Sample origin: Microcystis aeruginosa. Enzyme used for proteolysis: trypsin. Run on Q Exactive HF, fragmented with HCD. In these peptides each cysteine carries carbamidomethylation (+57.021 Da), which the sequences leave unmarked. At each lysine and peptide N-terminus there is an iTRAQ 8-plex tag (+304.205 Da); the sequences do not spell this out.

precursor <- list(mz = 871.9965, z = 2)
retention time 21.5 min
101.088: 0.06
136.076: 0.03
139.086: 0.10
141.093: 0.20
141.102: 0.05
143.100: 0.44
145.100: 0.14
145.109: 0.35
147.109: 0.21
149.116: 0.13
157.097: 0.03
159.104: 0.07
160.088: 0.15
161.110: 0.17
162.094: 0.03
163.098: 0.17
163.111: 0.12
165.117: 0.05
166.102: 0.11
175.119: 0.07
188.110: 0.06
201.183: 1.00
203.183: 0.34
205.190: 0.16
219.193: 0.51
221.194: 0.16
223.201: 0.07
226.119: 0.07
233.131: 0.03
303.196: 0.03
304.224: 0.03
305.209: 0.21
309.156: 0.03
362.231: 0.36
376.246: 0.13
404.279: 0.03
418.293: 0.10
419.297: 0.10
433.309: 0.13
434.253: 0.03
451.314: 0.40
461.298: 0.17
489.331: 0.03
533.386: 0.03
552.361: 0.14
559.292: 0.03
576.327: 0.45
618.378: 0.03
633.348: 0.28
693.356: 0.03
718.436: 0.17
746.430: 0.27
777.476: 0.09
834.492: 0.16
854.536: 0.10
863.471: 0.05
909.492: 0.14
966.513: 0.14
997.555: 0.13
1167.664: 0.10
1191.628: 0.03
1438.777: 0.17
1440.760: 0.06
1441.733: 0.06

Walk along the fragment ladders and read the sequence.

The precursor ion (m/z 871.9965, charge 2+) has a neutral mass of 1741.978 Da.

The y series goes from the C-terminus, and its starting value is water plus a proton (19.018):
y1 451.314: +432.296 = K(+304.21)
y2 552.361: +101.047 = T
y4 777.476: +225.115 = tentatively P + Q, order unknown
y5 834.492: +57.016 = G
y6 997.555: +163.063 = Y
y8 1167.664: +170.109 = tentatively A + V, or G + L/I, order unknown
Last y ion to whole peptide (MH+): 575.32 = tentatively D + R, after taking off the terminal +304.21, order unknown

Start at 1.007 (a proton) and follow the b series from the N-terminus:
b1 362.231: +361.224 = G with the terminal +304.21
b2 461.298: +99.067 = V
b3 576.327: +115.029 = D
b4 633.348: +57.021 = G
b5 746.430: +113.082 = L/I
b6 909.492: +163.062 = Y
b7 966.513: +57.021 = G
b9 1191.628: +225.115 = tentatively P + Q, order unknown
MH+ - H2O - last b ion: 533.35 = tentatively K(+304.21) + T, order unknown

These singly charged ions give only part of the sequence: GVDGLYG[225.115]TK. Read L as L or I.

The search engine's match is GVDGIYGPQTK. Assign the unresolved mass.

225.115 = PQ (calculated 225.111)
Its calculated mass is 1741.982 Da, and the precursor gives 1741.978.

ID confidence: confident, 99%
Peaks accounted for:
y1+ 451.314
y2+ 552.361
y4+ 777.476
y5+ 834.492
y6+ 997.555
y8+ 1167.664
b1+ 362.231
b2+ 461.298
b3+ 576.327
b4+ 633.348
b5+ 746.430
b6+ 909.492
b7+ 966.513
b9+ 1191.628
a2+ 433.309
a5+ 718.436
parent-NH3++ 863.471
Y immonium 136.076
intact tag 305.209